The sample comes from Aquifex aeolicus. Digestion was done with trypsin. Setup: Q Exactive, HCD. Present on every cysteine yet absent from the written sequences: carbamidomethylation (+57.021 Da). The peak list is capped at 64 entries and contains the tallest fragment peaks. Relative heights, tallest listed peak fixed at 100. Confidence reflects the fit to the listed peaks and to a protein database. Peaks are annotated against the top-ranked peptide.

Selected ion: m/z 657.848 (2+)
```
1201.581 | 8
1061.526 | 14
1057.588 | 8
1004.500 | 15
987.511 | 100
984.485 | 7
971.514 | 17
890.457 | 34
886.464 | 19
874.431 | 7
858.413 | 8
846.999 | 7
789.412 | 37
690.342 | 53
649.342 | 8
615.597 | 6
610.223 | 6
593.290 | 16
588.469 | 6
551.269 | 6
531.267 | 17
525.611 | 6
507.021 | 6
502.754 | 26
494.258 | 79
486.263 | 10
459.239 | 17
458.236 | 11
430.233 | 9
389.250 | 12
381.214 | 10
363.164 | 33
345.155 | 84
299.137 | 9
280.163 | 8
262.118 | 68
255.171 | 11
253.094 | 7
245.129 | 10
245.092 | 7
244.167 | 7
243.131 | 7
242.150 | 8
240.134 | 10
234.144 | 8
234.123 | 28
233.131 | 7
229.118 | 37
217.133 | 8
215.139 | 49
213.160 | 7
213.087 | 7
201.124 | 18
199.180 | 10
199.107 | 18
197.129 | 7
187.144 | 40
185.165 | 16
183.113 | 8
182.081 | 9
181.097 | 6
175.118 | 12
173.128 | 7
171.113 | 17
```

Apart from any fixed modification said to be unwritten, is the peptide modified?
None to report.

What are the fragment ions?
y1 (175.118), a2 (201.124), b2 (229.118), y3 (389.250), y4-H2O (486.263), y9²⁺ (494.258), y6 (690.342), y7 (789.412), y8 (890.457), y9 (987.511)

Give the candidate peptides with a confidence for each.
IDVPTVGEDTLR (almost certain, 99%)

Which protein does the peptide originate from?
LpxI family protein (aq_1276, O67312), residues 251 to 262.

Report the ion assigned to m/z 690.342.
m/z 690.342 represents y6, namely the last 6 residues (GEDTLR), charge 1+.